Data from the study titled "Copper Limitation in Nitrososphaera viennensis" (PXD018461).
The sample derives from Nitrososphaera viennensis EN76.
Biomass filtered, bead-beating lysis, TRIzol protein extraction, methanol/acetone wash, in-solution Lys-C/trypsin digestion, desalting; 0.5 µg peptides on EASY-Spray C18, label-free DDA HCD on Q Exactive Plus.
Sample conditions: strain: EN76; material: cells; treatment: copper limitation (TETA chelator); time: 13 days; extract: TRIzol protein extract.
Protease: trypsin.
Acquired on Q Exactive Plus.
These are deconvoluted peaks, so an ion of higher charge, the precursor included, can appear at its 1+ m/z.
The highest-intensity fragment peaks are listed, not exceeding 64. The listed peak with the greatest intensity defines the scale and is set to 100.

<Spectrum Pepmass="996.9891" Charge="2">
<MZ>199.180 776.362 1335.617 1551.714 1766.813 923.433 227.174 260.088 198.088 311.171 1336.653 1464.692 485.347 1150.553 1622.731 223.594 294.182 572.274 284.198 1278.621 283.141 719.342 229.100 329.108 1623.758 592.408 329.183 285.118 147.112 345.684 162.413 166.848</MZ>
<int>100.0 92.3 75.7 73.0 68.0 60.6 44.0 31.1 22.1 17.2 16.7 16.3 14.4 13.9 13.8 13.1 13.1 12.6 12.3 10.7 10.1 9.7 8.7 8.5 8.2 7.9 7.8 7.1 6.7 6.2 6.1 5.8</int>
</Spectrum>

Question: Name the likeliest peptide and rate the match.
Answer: IIGSASEGGANLFGFDYFK (99%)

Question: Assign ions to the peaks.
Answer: 199.180 [a2], 776.362 [y6], 1551.714 [y14], 1766.813 [y17], 923.433 [y7], 227.174 [b2], 1464.692 [y13], 1150.553 [y9], 1622.731 [y15], 294.182 [y2], 572.274 [y4], 284.198 [b3], 1278.621 [y11], 719.342 [y5], 329.183 [internal-IGSA], 147.112 [y1]

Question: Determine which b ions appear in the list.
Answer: b2 and b3.

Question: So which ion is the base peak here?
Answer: Ion: a2. m/z: 199.180. Corresponds to the first 2 residues (II), charge 1+, minus CO.

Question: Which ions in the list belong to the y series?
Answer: y1, y2, y4, y5, y6, y7, y9, y11, y13, y14, y15 and y17.